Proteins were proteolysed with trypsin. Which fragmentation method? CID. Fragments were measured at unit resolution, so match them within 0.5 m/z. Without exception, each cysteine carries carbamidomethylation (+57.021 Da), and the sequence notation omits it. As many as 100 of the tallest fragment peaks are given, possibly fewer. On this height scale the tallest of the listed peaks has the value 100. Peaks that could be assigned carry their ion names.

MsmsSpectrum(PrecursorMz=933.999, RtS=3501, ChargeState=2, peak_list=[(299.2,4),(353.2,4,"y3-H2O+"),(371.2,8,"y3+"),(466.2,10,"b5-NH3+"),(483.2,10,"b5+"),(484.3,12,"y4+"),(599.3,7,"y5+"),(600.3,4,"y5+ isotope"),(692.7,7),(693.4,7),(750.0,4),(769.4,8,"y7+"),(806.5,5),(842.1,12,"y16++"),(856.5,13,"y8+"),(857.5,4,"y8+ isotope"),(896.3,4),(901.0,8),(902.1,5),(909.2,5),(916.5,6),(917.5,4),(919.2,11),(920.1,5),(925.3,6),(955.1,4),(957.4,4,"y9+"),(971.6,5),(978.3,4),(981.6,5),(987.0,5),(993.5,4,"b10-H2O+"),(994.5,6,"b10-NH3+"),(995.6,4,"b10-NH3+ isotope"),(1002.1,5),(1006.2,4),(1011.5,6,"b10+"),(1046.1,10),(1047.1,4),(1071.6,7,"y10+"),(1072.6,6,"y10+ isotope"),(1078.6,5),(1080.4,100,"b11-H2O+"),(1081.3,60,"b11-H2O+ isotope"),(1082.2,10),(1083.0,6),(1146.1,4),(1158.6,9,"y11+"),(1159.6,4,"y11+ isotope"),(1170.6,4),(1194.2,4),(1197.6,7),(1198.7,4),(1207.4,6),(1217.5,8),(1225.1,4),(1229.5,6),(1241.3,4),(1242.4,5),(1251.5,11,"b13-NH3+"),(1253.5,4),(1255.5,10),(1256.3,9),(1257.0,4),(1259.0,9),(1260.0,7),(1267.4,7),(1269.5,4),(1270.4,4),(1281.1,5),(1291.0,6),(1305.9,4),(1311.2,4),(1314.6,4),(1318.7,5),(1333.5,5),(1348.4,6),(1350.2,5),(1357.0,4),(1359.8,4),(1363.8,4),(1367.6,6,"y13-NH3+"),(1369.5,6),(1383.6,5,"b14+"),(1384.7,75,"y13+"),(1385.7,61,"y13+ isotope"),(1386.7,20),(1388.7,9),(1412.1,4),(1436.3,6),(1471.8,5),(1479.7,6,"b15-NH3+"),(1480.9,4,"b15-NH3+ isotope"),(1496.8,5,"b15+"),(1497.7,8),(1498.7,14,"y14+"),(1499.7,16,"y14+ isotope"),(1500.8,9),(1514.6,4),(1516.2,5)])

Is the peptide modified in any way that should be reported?
Yes, the peptide carries a heavy SILAC label on K18.

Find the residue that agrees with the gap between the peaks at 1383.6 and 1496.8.
The spacing of 113.2 matches leucine or isoleucine (L/I), whose residue mass is 113.1.

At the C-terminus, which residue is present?
K, lysine.

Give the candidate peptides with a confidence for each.
  LAALNPESNTSGLDIFAK[Label:13C(6)] | 99%

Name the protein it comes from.
Chloride intracellular channel protein 1 (Clic1, Q9Z1Q5), residues 96 to 113.

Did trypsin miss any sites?
No site was missed.